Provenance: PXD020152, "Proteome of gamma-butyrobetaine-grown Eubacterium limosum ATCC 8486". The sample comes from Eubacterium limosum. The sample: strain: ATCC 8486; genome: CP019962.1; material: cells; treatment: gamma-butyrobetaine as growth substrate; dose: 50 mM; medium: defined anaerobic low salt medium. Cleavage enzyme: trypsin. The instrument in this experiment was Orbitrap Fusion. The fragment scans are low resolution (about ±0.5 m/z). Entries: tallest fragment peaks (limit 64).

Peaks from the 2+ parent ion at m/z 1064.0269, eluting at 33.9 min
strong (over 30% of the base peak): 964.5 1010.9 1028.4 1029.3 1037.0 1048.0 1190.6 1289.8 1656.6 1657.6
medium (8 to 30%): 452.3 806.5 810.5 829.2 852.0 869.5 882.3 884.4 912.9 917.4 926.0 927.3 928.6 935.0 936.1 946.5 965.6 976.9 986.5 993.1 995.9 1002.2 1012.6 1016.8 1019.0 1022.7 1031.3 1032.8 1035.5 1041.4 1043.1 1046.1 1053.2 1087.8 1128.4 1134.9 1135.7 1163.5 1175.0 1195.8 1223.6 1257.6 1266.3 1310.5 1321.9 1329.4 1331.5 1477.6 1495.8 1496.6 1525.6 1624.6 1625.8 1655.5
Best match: LYLLEGQSSTAGTC[+57.0215]LEWAK
Chance of being right: 0.99
PTMs: carbamidomethylation on C14 | Elemental formula: C94H147N23O31S | Monoisotopic mass: 2126.0354 Da | Bond coverage: 9 of 18 | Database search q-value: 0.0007 | Precursor neutral mass: 2126.039 Da | Residues whose order the peaks leave open: L1-Y2, G6-Q7, S9-T10, G12-T13, C14-K19
Fragment ions: 964.5 -> y8; 926.0 -> y17 2+; 1310.5 -> y12; 1223.6 -> y11; 965.6 -> y8 isotope; 1495.8 -> y14; 806.5 -> y6; 1624.6 -> y15; 1163.5 -> b11; 869.5 -> y16 2+; 1035.5 -> y9; 946.5 -> y8-H2O; 1496.6 -> y14 isotope; 1625.8 -> y15 isotope